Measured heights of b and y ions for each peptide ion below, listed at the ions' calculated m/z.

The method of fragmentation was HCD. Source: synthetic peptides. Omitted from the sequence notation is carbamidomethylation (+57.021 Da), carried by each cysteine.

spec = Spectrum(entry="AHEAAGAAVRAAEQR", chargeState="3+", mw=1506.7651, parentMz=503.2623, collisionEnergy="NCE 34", mz=[175.12,209.10,269.12,303.18,338.15,365.70,409.18,415.24,432.22,450.75,467.75,486.27,503.26,503.26,514.78,537.24,550.30,574.29,585.82,603.30,608.28,650.34,679.32,718.87], h=[90,448,8,84,128,5,24,5,15,9,4,14,191,191,93,8,140,53,559,4,14,999,10,17], ion=["y1","b2","b6++","y2","b3","y6++","b4","y7++","y3","y8++","b10++","y9++","y4","b11++","y10++","b6","y11++","y5","y12++","b13++","b7","y13++","b8","y14++"])

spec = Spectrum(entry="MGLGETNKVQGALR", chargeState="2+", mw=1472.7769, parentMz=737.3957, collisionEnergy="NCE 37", mz=[175.12,189.07,288.20,302.15,359.24,416.26,544.32,586.82,643.39,771.48,885.53,986.57,1115.62,1172.64], h=[898,422,80,297,117,438,650,168,999,293,524,823,141,691], ion=["y1","b2","y2","b3","y3","y4","y5","y11++","y6","y7","y8","y9","y10","y11"])

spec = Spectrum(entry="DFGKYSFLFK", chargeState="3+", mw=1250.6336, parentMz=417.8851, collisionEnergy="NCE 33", mz=[147.11,263.10,294.18,407.27,466.77,495.28,554.33,568.81,641.37,804.43], h=[999,127,879,410,91,276,141,117,297,673], ion=["y1","b2","y2","y3","y7++","y8++","y4","y9++","y5","y6"])

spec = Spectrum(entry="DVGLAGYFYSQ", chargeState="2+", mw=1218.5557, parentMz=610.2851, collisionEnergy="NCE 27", mz=[147.08,215.10,234.11,272.12,385.21,397.17,456.25,513.27,544.24,676.33,823.40,835.36,1005.47], h=[999,121,371,199,90,107,58,59,106,74,66,39,41], ion=["y1","b2","y2","b3","b4","y3","b5","b6","y4","b7","b8","y7","y9"])

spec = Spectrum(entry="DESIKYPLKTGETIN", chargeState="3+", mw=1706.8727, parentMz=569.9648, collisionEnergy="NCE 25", mz=[133.06,245.08,246.14,332.11,417.21,445.19,533.26,537.80,573.29,588.32,616.83,632.35,681.35,731.87,736.35,762.40,788.42,833.40,946.49,1074.58], h=[999,532,45,158,102,123,20,28,77,19,19,18,150,845,296,30,369,26,160,26], ion=["y1","b2","y2","b3","b7++","b4","y5","b9++","b5","b10++","b11++","y11++","b12++","b13++","b6","y7","b14++","b7","b8","b9"])